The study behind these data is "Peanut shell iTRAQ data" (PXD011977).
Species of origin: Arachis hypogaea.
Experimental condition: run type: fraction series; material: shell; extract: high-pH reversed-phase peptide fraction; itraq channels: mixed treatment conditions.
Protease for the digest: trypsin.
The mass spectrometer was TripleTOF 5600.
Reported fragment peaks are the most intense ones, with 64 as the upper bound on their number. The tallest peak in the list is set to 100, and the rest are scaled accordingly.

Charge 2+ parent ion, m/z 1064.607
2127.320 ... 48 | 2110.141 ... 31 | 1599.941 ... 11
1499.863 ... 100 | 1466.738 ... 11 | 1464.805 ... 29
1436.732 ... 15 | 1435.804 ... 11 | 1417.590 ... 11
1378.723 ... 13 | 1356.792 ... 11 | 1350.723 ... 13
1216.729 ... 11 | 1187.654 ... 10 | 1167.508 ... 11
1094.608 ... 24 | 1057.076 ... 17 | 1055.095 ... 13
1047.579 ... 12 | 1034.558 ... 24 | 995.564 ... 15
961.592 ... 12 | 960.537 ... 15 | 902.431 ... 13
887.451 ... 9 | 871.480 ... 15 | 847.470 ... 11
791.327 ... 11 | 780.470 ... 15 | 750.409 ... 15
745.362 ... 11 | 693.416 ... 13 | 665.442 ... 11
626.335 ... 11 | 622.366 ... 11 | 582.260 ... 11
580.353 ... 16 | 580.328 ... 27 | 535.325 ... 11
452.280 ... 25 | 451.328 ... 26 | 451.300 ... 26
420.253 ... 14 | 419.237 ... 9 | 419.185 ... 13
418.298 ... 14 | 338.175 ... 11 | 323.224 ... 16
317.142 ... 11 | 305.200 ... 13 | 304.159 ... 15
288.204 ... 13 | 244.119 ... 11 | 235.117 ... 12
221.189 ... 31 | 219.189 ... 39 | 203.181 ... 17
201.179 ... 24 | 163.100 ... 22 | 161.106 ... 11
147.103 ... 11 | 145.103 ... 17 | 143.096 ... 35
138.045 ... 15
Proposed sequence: [iTRAQ8plex]-FQISTNVYAFSDK[iTRAQ8plex] [highly likely, 90%]
Calculated mass: 2127.1462 Da | Intensity explained: 15% | Cleavages seen: 7 of 12 | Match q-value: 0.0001 | Observed mass: 2127.199 Da
Assigned peaks:
* 580.328 = b2
* 452.280 = b1
* 1094.608 = b7
* 1034.558 = y6
* 995.564 = b6
* 780.470 = b4
* 871.480 = y5
* 693.416 = b3
* 665.442 = a3